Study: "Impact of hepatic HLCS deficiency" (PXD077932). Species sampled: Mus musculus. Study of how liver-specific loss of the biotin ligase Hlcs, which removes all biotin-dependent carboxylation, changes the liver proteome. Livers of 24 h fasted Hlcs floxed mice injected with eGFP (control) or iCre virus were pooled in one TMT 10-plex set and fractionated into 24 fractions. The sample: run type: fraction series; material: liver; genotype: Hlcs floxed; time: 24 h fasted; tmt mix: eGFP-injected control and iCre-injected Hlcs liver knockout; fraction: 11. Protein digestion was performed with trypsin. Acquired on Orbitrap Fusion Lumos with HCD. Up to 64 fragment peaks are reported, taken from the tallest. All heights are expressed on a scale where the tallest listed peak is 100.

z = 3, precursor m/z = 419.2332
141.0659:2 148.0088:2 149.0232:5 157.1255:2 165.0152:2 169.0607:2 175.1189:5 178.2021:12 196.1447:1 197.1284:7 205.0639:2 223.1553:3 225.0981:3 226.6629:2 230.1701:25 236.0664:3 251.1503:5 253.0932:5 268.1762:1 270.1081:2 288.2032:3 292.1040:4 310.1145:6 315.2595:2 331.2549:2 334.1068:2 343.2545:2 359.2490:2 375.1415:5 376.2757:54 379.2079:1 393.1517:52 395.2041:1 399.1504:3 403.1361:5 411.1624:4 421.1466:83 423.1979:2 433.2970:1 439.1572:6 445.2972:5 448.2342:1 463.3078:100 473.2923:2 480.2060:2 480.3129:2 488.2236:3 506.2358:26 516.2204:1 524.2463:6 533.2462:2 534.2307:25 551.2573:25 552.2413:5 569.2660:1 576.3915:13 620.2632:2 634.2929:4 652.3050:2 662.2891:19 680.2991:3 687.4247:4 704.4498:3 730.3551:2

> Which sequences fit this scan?
EGDHLQISK[+229.1629]
Confidence: 0.99

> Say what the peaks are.
169.0607 -> b2-H2O; 223.1553 -> y2-H2O 2+; 225.0981 -> int DH-CO; 230.1701 -> tag ion; 251.1503 -> int HL; 253.0932 -> int DH; 310.1145 -> int GDH; 359.2490 -> y1-NH3; 376.2757 -> y1; 379.2079 -> int HLQ; 411.1624 -> a4; 421.1466 -> b4-H2O; 423.1979 -> int GDHL; 439.1572 -> b4; 445.2972 -> y2-H2O; 463.3078 -> y2; 524.2463 -> a5; 534.2307 -> b5-H2O; 552.2413 -> b5; 576.3915 -> y3; 652.3050 -> a6; 662.2891 -> b6-H2O; 680.2991 -> b6; 687.4247 -> y4-NH3; 704.4498 -> y4

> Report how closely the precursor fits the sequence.
Calculation gives m/z 419.2330, hence an error of +0.5 ppm.

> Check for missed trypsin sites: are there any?
None present.

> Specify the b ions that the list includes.
b4, b5 and b6.